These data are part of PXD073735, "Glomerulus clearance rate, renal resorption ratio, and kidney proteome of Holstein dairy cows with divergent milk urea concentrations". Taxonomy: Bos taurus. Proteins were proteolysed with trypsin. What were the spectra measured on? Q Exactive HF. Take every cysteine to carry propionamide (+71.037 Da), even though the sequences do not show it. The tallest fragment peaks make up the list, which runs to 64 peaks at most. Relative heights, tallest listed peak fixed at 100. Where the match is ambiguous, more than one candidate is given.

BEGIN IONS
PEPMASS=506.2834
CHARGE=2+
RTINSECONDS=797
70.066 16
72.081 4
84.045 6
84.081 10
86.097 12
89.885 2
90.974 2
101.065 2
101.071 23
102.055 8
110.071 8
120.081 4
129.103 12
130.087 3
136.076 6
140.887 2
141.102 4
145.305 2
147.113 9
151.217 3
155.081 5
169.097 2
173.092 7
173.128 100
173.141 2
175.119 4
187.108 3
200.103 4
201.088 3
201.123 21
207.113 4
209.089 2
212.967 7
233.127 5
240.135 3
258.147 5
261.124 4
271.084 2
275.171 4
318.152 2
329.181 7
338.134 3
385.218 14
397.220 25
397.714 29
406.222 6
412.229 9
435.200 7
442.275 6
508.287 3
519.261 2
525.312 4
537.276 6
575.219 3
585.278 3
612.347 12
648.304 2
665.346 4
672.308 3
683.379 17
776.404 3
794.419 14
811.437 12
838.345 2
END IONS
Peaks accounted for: 147.113 -> y_1+ +K, 275.171 -> y_2+ +Q, 412.229 -> y_3+ +H, 525.312 -> y_4+ +L, 612.347 -> y_5+ +S, 683.379 -> y_6+ +A, 811.437 -> y_7+ +Q, 406.222 -> y_7++, 201.123 -> b_2+ +SI, 329.181 -> b_3+ +Q, 129.103 -> y_1-H2O+, 130.087 -> y_1-NH3+, 258.147 -> y_2-NH3+, 508.287 -> y_4-NH3+, 794.419 -> y_7-NH3+, 397.220 -> y_7-H2O++, 397.714 -> y_7-NH3++, 173.128 -> a_2+, 200.103 -> int. QA, 84.045 -> imm(Q-NH3), 84.081 -> imm(K-NH3), 86.097 -> imm(L/I), 101.071 -> imm(Q), 110.071 -> imm(H)
Peptide: SIQASLHQK [99%]
Modifications: none
Elemental formula: C43H74N14O14
Calculated monoisotopic mass: 1010.5509 Da
Source protein: Early endosome antigen 1 (EEA1, A0AAA9T7M1)
Residues: 389-397
Measured neutral mass: 1010.552 Da